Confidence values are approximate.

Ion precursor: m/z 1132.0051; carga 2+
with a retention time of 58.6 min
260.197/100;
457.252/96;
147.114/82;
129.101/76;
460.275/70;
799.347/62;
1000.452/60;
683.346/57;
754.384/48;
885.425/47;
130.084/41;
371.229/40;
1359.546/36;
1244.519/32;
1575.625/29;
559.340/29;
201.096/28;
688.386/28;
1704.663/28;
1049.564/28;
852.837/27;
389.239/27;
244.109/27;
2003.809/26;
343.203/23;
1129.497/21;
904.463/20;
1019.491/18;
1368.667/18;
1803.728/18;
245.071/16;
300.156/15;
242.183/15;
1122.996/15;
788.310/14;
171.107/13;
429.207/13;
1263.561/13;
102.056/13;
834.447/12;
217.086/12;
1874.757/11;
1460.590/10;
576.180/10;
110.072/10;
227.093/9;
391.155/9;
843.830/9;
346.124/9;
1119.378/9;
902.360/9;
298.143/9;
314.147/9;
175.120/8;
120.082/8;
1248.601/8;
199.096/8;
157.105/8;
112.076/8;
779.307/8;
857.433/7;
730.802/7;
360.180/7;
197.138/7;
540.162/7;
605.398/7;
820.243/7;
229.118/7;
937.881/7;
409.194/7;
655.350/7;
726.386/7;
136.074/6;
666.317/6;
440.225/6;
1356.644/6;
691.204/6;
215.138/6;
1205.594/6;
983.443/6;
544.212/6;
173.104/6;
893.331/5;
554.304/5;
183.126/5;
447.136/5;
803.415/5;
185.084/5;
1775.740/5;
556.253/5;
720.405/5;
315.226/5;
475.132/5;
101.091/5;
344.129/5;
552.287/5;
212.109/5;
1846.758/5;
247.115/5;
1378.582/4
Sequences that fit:
* RSVNPEAMDEDDTDEVAEIK (0.99)
Elemental formula: C91H147N25O40S | Intensity explained: 71% | Bond coverage: 16 of 19 | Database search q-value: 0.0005 | Precursor neutral mass: 2261.996 Da
Assignments: y1 (147.114), y2 (260.197), y3 (389.239), y4 (460.275), y5 (559.340), y6 (688.386), y7 (803.415), y8 (904.463), y9 (1019.491), y11 (1263.561), y12 (1378.582), b4 (457.252), b5 (554.304), b6 (683.346), b7 (754.384), b8 (885.425), b9 (1000.452), b10 (1129.497), b11 (1244.519), b12 (1359.546), b13 (1460.590), b13++ (730.802), b14 (1575.625), b14++ (788.310), b15 (1704.663), b15++ (852.837), b16 (1803.728), b16++ (902.360), b17 (1874.757), b17++ (937.881), b18 (2003.809), y1-H2O (129.101), y1-NH3 (130.084), y3-H2O (371.229), b4-NH3 (440.225), b6-NH3 (666.317), b10-H2O++ (556.253), b14-H2O++ (779.307), b15-H2O++ (843.830), a6 (655.350), a7 (726.386), a8 (857.433), a16 (1775.740), prec-H2O++ (1122.996), int EV (229.118), int EVA (300.156), int TDE (346.124), int DDTD (447.136), int DEDD (475.132), imm(E) (102.056)

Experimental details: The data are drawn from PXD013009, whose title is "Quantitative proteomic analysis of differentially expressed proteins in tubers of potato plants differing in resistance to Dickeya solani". This sample is of Solanum tuberosum origin. Sample details: material: tuber tissue. Cleavage enzyme: trypsin. Data acquired on Q Exactive.